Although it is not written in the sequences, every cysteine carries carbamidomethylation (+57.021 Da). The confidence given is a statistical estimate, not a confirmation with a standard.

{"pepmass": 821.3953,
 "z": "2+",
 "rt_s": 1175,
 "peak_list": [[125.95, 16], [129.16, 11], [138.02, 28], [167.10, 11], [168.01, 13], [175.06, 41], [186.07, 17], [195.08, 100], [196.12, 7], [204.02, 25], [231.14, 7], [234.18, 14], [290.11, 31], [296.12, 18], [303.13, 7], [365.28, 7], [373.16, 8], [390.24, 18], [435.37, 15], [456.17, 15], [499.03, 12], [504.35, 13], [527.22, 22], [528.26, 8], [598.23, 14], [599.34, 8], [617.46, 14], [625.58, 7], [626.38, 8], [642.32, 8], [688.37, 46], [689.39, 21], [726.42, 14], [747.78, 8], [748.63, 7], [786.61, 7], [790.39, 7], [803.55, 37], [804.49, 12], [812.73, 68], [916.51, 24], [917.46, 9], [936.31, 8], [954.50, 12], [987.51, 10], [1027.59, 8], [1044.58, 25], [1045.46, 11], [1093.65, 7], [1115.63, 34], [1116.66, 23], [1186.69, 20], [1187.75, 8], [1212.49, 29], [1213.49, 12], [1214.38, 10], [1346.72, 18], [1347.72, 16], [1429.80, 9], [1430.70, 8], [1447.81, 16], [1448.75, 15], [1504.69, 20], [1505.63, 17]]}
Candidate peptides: {"HGTCAAQLDALNSQR": 0.99}
Molecular formula: C65H108N24O24S; Precursor error: +4.3 ppm; Bonds covered: 14 of 14; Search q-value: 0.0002; Precursor neutral mass: 1640.776 Da
What each peak is: 167.10 [a2], 175.06 [y1], 195.08 [b2], 296.12 [b3], 303.13 [y2], 373.16 [y3-17], 390.24 [y3], 456.17 [b4], 504.35 [y4], 527.22 [b5], 528.26 [b5 iso1], 598.23 [b6], 617.46 [y5], 688.37 [y6], 689.39 [y6 iso1], 726.42 [b7], 803.55 [y7], 804.49 [y7 iso1], 812.73 [p-18^2], 916.51 [y8], 917.46 [y8 iso1], 936.31 [b9-18], 954.50 [b9], 1027.59 [y9-17], 1044.58 [y9], 1045.46 [y9 iso1], 1115.63 [y10], 1116.66 [y10 iso1], 1186.69 [y11], 1187.75 [y11 iso1], 1346.72 [y12], 1347.72 [y12 iso1], 1429.80 [y13-18], 1447.81 [y13], 1448.75 [y13 iso1], 1504.69 [y14], 1505.63 [y14 iso1]

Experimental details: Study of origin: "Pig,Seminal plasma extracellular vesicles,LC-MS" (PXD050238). Species sampled: Sus scrofa domesticus. The sample: strain: Yorkshire; material: seminal plasma extracellular vesicles; extract: ultracentrifugation-isolated vesicles, urea lysis, FASP trypsin digest. The peptides result from digestion with trypsin. Precursors were fragmented using HCD; instrument: Orbitrap Fusion. Fragment m/z values are accurate only to about 0.5.